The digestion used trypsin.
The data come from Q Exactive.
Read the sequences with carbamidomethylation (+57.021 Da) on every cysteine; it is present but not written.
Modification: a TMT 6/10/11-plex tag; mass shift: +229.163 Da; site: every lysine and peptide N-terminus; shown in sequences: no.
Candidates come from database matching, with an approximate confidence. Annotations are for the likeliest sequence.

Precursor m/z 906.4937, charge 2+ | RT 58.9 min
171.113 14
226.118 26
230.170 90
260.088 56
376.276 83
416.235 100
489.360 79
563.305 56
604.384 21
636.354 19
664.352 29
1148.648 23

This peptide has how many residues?
Peptide length = 12 residues.

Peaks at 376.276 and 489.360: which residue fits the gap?
The spacing of 113.084 matches leucine or isoleucine (L/I), whose residue mass is 113.084.

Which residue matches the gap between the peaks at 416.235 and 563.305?
With a residue mass of 147.068, phenylalanine (F) matches the gap of 147.070.

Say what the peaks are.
{"376.276": "y(1)", "489.360": "y(2)", "604.384": "y(3)", "1148.648": "y(8)", "416.235": "b(2)", "563.305": "b(3)", "664.352": "b(4)", "636.354": "a(4)", "226.118": "int(PQ)", "230.170": "intact tag"}

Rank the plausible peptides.
- ADFTPQATFDIK (confidence 0.99)

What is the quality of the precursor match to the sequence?
The expected m/z is 906.5008, making the error -7.9 ppm.

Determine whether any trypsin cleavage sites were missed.
Zero.